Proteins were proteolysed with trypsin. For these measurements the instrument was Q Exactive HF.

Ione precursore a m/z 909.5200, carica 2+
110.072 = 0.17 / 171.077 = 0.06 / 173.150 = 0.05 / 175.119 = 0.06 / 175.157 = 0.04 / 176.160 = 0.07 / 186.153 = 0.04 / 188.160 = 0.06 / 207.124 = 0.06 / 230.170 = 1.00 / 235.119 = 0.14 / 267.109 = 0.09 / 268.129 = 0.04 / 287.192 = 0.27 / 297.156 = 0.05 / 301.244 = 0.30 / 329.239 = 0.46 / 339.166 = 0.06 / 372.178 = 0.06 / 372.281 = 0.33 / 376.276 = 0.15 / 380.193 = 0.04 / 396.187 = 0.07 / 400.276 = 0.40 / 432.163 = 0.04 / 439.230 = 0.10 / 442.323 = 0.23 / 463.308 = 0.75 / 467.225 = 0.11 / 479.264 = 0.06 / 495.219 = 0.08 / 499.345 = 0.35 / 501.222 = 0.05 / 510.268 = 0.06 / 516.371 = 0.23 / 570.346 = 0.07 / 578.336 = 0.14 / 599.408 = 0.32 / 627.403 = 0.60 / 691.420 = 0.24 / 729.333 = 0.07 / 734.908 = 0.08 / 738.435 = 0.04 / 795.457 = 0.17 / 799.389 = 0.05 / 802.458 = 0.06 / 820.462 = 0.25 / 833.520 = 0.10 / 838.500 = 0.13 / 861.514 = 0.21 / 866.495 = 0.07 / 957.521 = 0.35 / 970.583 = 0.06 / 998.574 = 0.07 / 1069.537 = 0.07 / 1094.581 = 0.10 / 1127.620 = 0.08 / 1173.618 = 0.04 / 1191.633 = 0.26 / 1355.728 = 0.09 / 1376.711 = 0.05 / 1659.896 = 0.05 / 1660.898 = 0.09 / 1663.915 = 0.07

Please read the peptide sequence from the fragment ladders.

From precursor m/z 909.5200 and charge 2+, the neutral mass comes to 1817.025 Da.

y series (read from the C-terminus; start 19.018, water plus a proton):
y1 376.276: +357.258 = K(+229.16)
y2 463.308: +87.032 = S
y3 578.336: +115.028 = D
y4 691.420: +113.084 = L/I
y5 820.462: +129.042 = E
y6 957.521: +137.059 = H
y7 1094.581: +137.060 = H
y8 1191.633: +97.052 = P
y10 1376.711: +185.078 = a gap consistent with A + N, or G + Q
Going from the last y ion to the whole peptide (MH+): 441.32 = a gap consistent with L/I + V, after taking off the terminal +229.16

The b ladder begins at 1.007 (a proton) and is read from the N-terminus:
b1 329.239: +328.232 = V with the terminal +229.16
b2 442.323: +113.084 = L/I
b3 499.345: +57.022 = G
b4 627.403: +128.058 = Q
b6 861.514: +234.111 = a gap consistent with A + Y, or F + S, or H + P
b7 998.574: +137.060 = H
b8 1127.620: +129.046 = E
b10 1355.728: +228.108 = a gap consistent with D + L/I, or E + V, or M + P
From the end of the b ladder to the whole peptide (MH+, less water): 444.29 = a gap consistent with K(+229.16) + S

Match: (+229.16)-VLGQPHHELDSK(+229.16), calculated mass 1817.020 Da. The steps do not tell L from I, so the letters chosen there are not shown by the ladders.

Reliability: very strong
Ions assigned:
y1 +K(+229.16)	376.276
y2 +S	463.308
y3 +D	578.336
y4 +L	691.420
y5 +E	820.462
y6 +H	957.521
y6 2+	479.264
y7 +H	1094.581
y8 +P	1191.633
y10 +GQ	1376.711
b1 +(+229.16)-V	329.239
b2 +L	442.323
b3 +G	499.345
b4 +Q	627.403
b6 +PH	861.514
b7 +H	998.574
b8 +E	1127.620
b10 +LD	1355.728
y5-H2O	802.458
y8-H2O	1173.618
a1	301.244
a4	599.408
a6	833.520
a7	970.583
PH-CO internal	207.124
PH internal	235.119
HE internal	267.109
PHH internal	372.178
HEL internal	380.193
HELD internal	495.219
PHHE internal	501.222
PHHELD internal	729.333
immonium H	110.072
intact tag	230.170